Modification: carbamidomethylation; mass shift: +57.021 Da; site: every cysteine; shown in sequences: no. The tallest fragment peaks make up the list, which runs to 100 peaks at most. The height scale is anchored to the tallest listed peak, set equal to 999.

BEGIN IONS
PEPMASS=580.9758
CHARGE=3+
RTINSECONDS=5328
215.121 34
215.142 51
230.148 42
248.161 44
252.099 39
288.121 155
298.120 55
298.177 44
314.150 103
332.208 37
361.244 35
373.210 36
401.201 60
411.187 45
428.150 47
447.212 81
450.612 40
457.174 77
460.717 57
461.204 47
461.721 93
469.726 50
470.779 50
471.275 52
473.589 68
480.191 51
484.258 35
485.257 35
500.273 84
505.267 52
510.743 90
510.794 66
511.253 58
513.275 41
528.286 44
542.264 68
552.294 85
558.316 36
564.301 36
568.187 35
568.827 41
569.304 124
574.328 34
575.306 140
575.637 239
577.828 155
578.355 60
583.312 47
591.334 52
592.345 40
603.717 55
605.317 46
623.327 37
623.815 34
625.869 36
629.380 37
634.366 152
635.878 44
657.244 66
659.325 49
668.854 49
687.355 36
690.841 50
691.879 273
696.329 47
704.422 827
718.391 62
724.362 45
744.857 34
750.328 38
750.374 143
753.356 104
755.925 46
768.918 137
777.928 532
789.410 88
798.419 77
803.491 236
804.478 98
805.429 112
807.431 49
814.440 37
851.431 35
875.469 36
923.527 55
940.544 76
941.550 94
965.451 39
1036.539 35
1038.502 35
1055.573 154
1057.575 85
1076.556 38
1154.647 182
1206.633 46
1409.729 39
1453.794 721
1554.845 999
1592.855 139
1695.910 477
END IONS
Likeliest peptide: WTADIVDHVLTELTK (prob. 99%)
Monoisotopic mass: 1739.9094 Da
Share of listed intensity explained: 57%
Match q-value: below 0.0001
Observed mass: 1739.906 Da
Order taken from the database: T11-E12, T14-K15
Identified fragments: 1554.845 [y14], 704.422 [y6], 1453.794 [y13], 777.928 [y14++], 691.879 [y12++], 575.637 [prec-NH3+++ isotope], 803.491 [y7], 1154.647 [y10], 288.121 [internal-TAD], 577.828 [y10++], 1055.573 [y9], 634.366 [y11++], 575.306 [prec-NH3+++], 768.918 [y14-H2O++], 569.304 [y10-NH3++], 940.544 [y8], 718.391 [y13-H2O++], 401.201 [internal-TADI], 460.717 [b8-H2O++], 923.527 [y8-NH3], 591.334 [y5], 470.779 [y8++], 469.726 [b8++], 690.841 [b12++], 528.286 [y9++], 248.161 [y2], 230.148 [y2-H2O], 568.827 [y10-H2O++], 361.244 [y3]

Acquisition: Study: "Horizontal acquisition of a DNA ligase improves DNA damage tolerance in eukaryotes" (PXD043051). The sample comes from Adineta vaga. Experimental condition: material: whole animal soluble protein extract. Protein cleavage by trypsin. The mass spectrometer used for acquisition was timsTOF Pro.